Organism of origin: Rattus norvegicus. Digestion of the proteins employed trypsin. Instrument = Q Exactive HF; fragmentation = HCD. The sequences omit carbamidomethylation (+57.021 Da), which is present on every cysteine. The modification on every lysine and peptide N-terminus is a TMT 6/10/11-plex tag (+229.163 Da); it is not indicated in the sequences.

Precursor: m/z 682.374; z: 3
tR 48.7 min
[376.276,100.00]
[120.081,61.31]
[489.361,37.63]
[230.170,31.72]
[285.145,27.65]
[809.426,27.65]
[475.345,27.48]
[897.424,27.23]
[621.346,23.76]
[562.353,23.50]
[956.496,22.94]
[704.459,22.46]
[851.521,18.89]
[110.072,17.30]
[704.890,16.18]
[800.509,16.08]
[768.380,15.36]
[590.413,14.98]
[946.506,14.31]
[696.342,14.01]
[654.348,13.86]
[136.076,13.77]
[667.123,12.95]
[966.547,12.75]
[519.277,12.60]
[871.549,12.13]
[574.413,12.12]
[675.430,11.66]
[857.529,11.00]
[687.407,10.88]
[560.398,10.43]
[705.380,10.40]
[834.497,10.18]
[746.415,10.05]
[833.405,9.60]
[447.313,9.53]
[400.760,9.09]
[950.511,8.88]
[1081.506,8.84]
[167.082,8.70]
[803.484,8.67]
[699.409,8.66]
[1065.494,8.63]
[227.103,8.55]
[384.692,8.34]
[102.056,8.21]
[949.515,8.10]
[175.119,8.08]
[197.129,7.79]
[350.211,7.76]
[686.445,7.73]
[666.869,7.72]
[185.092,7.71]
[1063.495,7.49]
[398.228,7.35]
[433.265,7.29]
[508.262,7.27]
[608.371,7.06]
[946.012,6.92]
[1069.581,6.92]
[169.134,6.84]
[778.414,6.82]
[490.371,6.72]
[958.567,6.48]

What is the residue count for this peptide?
13 residues.

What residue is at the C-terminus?
Lysine, i.e. K.

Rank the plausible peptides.
DYIM[+15.9949]EPSIFNTLK
Certainty: very strong

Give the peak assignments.
imm(E) (102.06), imm(F) (120.08), imm(Y) (136.08), cleaved tag (230.17), y1 (376.28), y2 (489.36), b2 (508.26), y3 (590.41), b3 (621.35), y4-H2O (686.45), b4 (768.38), y5-NH3 (834.50), y5 (851.52), b5 (897.42), b7-H2O (1063.50), b7 (1081.51)

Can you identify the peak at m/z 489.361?
m/z 489.361 corresponds to y2, i.e. the last 2 residues (LK), charge 1+.

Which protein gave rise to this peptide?
Negative elongation factor complex member C/D (Nelfcd, A0A8I6B5Y3), residues 56 to 68.

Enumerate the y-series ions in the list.
y1, y2, y3 and y5.